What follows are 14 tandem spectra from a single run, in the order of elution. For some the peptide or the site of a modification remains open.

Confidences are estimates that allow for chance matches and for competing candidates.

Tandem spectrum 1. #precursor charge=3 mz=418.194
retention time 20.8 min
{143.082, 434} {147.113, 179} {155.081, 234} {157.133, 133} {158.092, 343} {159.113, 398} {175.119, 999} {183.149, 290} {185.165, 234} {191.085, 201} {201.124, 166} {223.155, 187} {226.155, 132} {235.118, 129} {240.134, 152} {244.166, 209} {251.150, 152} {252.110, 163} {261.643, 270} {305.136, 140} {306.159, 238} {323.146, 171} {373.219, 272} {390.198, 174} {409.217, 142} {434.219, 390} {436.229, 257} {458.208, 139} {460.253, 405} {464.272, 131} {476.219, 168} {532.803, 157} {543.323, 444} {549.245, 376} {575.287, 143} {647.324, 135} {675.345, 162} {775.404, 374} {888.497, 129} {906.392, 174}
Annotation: y1 = 175.119, y2 = 306.159, y3 = 434.219, y4 = 549.245, y7 = 906.392, b4 = 476.219, b5 = 575.287, y1-NH3 = 158.092, b4-H2O = 458.208, a2 = 191.085
Possible sequences:
  SMKEVEDQMR - very high

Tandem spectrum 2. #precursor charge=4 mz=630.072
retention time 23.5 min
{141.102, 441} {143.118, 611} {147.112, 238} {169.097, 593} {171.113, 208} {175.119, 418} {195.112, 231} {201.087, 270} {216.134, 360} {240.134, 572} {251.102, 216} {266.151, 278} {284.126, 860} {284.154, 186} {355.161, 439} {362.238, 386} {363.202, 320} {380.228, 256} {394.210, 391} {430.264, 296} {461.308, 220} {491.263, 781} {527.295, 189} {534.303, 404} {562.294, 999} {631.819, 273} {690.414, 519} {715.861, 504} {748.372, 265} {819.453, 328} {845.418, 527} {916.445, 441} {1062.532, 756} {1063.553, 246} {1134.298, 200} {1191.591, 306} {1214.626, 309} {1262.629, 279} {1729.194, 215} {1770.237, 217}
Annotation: y1 = 147.112, y3 = 362.238, y4 = 461.308, y7 = 690.414, y8 = 819.453, y11 = 1062.532, y12 = 1191.591, y13 = 1262.629, y13²⁺ = 631.819, y15²⁺ = 715.861, b2 = 171.113, y26-NH3²⁺ = 1214.626, a2 = 143.118, internal APA = 240.134, internal PPA = 266.151, internal PAD = 284.126, internal APAD = 355.161, internal PPPA = 363.202, internal PPAQ = 394.210, internal PPPAQ = 491.263
Possible sequences:
  AVPPPAQAPADAPAAEGGEEGATVSKK picked at isotope +1 - high

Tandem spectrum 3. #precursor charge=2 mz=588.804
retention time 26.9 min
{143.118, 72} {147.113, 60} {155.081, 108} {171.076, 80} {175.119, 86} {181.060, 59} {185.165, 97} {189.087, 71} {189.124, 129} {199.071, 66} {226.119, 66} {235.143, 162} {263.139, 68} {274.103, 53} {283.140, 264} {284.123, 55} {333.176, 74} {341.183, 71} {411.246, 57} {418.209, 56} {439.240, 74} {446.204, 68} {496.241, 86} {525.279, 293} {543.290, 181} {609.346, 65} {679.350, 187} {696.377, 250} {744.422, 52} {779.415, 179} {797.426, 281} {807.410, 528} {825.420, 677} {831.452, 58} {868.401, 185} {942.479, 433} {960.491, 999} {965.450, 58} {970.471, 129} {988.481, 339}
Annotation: y2 = 189.124, b3 = 274.103, b5 = 543.290, b8 = 825.420, b9 = 988.481, b2-H2O = 199.071, b5-H2O = 525.279, b5-H2O²⁺ = 263.139, b7-H2O = 679.350, b8-H2O = 807.410, b9-H2O = 970.471, a2 = 189.087, a8 = 797.426, a9 = 960.491, internal PGQ = 283.140, internal RPGQ = 439.240, internal PGQY = 446.204
Possible sequences:
  ESGLRPGQYVA - high

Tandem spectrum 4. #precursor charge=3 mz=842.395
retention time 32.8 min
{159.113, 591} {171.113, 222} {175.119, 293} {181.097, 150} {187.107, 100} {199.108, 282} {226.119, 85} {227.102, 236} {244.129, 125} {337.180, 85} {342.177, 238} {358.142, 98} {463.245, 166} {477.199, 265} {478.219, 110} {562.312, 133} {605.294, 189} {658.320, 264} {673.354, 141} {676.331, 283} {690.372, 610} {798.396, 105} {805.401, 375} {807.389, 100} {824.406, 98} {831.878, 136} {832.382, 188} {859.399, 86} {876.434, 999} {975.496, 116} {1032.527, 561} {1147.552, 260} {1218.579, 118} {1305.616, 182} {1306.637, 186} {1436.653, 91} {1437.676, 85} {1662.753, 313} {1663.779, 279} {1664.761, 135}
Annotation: y1 = 175.119, y3 = 463.245, y4 = 562.312, y5 = 690.372, y6 = 805.401, y7 = 876.434, y8 = 975.496, y9 = 1032.527, y10 = 1147.552, y11 = 1218.579, y12 = 1305.616, y13 = 1436.653, y15 = 1662.753, y15²⁺ = 831.878, b2 = 187.107, y5-NH3²⁺ = 337.180, y7-NH3 = 859.399, a2 = 159.113, internal VA = 171.113, internal PT-H2O = 181.097, internal PT = 199.108, internal PE = 227.102, internal DK = 244.129, internal PEM = 358.142, internal PTYD = 477.199, internal PTYDK = 605.294, internal PTYDKA = 676.331, y15²⁺ isotope = 832.382
Possible sequences:
  SVPTYDKAPEMSADGVADQVC[Carbamidomethyl]KR picked at isotope +1 - very high

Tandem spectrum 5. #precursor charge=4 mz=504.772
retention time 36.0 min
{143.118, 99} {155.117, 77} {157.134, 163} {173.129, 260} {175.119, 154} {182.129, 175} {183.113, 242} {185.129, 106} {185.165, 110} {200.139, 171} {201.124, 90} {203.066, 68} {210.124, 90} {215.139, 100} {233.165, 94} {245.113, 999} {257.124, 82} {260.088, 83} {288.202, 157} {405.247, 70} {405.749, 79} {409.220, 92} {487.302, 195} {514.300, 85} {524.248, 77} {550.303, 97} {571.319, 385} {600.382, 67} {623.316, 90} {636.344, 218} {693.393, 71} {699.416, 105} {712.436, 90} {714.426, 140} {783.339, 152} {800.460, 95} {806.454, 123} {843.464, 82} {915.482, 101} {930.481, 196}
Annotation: y4 = 487.302, y5 = 600.382, y6 = 714.426, y7 = 843.464, y9²⁺ = 514.300, b2-H2O = 210.124, a2 = 200.139
Possible sequences:
  QVTVDDKMAAIENISRPK picked at isotope +1 - high

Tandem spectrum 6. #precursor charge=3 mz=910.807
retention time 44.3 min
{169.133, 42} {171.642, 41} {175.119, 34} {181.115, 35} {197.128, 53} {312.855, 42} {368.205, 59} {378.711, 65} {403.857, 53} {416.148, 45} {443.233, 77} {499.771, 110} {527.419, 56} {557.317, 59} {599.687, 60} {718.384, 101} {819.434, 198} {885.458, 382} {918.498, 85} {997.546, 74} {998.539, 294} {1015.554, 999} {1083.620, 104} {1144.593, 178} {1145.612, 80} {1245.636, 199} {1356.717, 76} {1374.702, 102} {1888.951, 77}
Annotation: y1 = 175.119, b2 = 197.128, b8 = 885.458, b9 = 998.539, a2 = 169.133
Possible sequences:
  VPVANFWAIRSHTLRAEAEEEFR picked at isotope +2 - low

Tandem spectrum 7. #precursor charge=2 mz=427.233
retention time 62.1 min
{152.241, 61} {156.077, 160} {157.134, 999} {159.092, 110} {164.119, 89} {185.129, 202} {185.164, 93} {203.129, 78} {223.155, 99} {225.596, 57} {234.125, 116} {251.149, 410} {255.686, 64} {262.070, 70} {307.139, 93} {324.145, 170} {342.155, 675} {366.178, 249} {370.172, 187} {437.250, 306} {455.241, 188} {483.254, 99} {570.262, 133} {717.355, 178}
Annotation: y2 = 342.155, y3 = 455.241, y4 = 570.262, b2 = 185.129, y2-H2O = 324.145, a2 = 157.134, internal LH-CO = 223.155, internal LH = 251.149, internal DLH = 366.178, imm(W) = 159.092
Possible sequences:
  ALVDLHW - very high

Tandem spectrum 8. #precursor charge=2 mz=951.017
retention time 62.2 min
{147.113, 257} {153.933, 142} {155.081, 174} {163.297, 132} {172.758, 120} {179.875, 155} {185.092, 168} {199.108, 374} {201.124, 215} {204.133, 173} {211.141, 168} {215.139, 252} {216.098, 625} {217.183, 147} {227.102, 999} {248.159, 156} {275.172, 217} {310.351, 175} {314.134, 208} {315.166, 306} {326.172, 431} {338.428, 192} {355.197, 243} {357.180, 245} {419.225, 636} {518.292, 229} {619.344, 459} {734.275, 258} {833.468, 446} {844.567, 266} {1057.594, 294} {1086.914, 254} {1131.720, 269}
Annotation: y1 = 147.113, y2 = 204.133, y3 = 275.172, y5 = 419.225, y6 = 518.292, y7 = 619.344, y9 = 833.468, y11-NH3 = 1057.594, b2-H2O = 155.081, b4-H2O = 355.197, internal GSA = 216.098, internal SPE = 314.134, internal VGSA = 315.166, internal PEV = 326.172
Possible sequences:
  ATLSPEVEQITLTVGSAGK - high

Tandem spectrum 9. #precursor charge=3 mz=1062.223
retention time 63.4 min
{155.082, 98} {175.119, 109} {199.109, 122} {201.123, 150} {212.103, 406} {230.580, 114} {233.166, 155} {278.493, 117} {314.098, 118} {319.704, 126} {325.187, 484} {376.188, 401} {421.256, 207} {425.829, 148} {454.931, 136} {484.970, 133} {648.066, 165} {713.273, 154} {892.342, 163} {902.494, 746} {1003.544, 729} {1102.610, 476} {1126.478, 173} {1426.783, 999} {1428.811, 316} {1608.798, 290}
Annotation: y1 = 175.119, y8 = 902.494, y9 = 1003.544, y10 = 1102.610, y13 = 1426.783, b3 = 376.188, a2 = 233.166, internal PT = 199.109, internal VT = 201.123, internal PN = 212.103, internal PNL = 325.187
Possible sequences:
  IFDLQDQKPAGSPTSATPNLVTPVTIETSR picked at isotope +1 - low

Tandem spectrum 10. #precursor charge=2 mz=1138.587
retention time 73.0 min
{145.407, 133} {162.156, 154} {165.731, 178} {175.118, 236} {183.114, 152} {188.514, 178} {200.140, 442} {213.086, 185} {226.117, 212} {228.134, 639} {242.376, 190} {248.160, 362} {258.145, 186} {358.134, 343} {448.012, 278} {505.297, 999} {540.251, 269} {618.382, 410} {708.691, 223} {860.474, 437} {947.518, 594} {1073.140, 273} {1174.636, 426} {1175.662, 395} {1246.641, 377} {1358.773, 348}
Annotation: y2 = 248.160, y5 = 505.297, y6 = 618.382, y8 = 860.474, y9 = 947.518, y11 = 1174.636, y13 = 1358.773, b2 = 228.134, a2 = 200.140, internal IGS = 258.145, internal NNE = 358.134
Possible sequences:
  NLNNETTELANLSNQIGSLTK picked at isotope +2 - high

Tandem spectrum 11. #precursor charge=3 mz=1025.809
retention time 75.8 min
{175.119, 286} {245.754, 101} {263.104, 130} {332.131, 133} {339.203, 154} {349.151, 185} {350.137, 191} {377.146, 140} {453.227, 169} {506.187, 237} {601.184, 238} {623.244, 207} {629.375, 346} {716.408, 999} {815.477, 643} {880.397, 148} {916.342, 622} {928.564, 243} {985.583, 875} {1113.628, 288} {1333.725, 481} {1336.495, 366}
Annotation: y1 = 175.119, y6 = 629.375, y7 = 716.408, y8 = 815.477, y9 = 928.564, y10 = 985.583, y11 = 1113.628, y13 = 1333.725, b4 = 453.227, b8 = 916.342, b11 = 1336.495, internal GYQ = 349.151, internal YEG = 350.137
Possible sequences:
  MAIHMGC[Carbamidomethyl]DPYC[Carbamidomethyl]IYEGYQGLVSGGNLIR picked at isotope +1 - high

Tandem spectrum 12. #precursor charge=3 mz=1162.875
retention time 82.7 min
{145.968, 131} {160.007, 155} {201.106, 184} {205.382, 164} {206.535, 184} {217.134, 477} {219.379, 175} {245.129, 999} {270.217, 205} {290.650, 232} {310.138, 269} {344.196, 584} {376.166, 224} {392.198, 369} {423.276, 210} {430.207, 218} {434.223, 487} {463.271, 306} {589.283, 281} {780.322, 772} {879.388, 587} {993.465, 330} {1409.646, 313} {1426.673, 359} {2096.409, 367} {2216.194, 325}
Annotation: y4 = 434.223, y7 = 780.322, y8 = 879.388, b2 = 245.129, b3 = 392.198, a2 = 217.134, internal PPD = 310.138, internal PFV = 344.196, internal NFAP = 430.207, internal PFVMN = 589.283
Possible sequences:
  FPFVMNNFAPPDMVGHTGVYEAAIVGC[Carbamidomethyl]EATDK picked at isotope +2 - low

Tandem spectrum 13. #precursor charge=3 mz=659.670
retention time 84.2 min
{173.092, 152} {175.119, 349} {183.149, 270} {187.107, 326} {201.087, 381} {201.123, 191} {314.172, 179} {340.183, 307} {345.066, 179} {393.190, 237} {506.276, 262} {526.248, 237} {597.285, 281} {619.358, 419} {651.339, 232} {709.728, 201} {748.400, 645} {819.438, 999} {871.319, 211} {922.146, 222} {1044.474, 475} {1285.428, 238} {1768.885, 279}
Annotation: y1 = 175.119, y3 = 393.190, y4 = 506.276, y5 = 619.358, y6 = 748.400, y7 = 819.438, b10 = 1044.474, internal AE-CO = 173.092, internal AE = 201.087, internal LS = 201.123, internal IAE = 314.172, internal PLE = 340.183, internal PLEDA = 526.248, internal PLEDAA = 597.285
Possible sequences:
  MGMKPLEDAAIAELLSMR picked at isotope +1 - high

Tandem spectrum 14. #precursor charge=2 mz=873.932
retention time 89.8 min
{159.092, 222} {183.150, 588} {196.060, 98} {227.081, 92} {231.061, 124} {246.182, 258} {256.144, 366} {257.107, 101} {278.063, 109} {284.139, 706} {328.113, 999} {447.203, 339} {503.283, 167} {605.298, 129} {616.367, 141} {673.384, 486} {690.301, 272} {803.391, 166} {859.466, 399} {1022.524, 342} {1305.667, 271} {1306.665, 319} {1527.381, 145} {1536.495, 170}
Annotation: y2 = 246.182, y5 = 503.283, y6 = 616.367, y7 = 673.384, y8 = 859.466, y9 = 1022.524, y11 = 1305.667, b2 = 231.061, b3 = 328.113, internal PW-CO = 256.144, internal PW = 284.139, internal PWY = 447.203, internal PWYWG = 690.301, internal PWYWGI = 803.391, imm(W) = 159.092, y11 isotope = 1306.665
Possible sequences:
  DDPIPWYWGIAGEVK picked at isotope +1 - very high

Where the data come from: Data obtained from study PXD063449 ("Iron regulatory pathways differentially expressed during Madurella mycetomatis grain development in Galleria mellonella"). Sampled organism(s): Madurella mycetomatis. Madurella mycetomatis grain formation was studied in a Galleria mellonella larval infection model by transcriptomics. The sample: strain: MM55; material: mycelia; treatment: iron limitation; time: 7 days; medium: iron-deplete yeast nitrogen base with glucose and glutamine, pH 6.5; extract: SDS lysate, FASP tryptic digest. For digestion, trypsin was used. Data were collected with HCD fragmentation on Q Exactive.